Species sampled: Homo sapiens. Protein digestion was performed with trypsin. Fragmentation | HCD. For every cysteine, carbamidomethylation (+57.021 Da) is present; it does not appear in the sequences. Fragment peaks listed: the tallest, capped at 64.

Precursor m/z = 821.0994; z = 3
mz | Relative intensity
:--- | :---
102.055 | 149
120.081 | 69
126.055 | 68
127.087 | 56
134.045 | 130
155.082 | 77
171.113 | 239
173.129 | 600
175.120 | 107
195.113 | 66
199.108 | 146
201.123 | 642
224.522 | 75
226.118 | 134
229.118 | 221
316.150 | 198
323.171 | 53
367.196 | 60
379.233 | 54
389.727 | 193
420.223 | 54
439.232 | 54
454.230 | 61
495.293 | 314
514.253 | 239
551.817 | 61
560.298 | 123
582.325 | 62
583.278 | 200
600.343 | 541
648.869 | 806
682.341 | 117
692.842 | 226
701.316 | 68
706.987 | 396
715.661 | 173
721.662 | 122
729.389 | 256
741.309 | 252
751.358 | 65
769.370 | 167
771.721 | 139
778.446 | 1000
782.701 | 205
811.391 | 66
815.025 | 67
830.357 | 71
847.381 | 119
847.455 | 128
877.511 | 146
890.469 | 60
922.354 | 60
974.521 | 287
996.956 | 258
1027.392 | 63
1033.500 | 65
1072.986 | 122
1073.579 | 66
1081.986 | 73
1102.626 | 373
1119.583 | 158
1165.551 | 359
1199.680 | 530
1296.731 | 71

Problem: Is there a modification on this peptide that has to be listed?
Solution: Yes. Modification entry: deamidation on N1.

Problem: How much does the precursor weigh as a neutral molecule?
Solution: 2460.276 Da, i.e. (m/z − 1.00728) × 3.

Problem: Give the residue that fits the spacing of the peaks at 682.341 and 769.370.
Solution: The interval measures 87.029 and matches serine (S), residue mass 87.032.

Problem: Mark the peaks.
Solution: 127.087 int. GP-CO, 155.082 int. GP, 171.113 y3^2, 195.113 int. PP, 199.108 int. PT, 201.123 a2, 226.118 int. PQ, 229.118 b2, 316.150 b3, 323.171 int. PPQ, 367.196 int. PTPA, 389.727 y8^2, 420.223 int. PPPQ, 454.230 int. PTPAS, 495.293 y5, 514.253 b5, 551.817 y11^2, 582.325 y6, 600.343 y12^2, 648.869 y13^2, 682.341 b7, 751.358 b8-H2O, 769.370 b8, 778.446 y8, 877.511 y9, 890.469 y18^2, 974.521 y20^2, 1102.626 y11, 1165.551 b12, 1199.680 y12, 1296.731 y13

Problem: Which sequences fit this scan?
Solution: N[+0.9840]LSPTPASPNQGPPPQVPVSPGPPK
Confidence in the match: 99%

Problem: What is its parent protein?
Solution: Endoplasmic reticulum junction formation protein lunapark (LNPK, Q9C0E8), residues 175 to 199.

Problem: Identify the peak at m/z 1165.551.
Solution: That's b12 at m/z 1165.551, in other words the first 12 residues (NLSPTPASPNQG), charge 1+.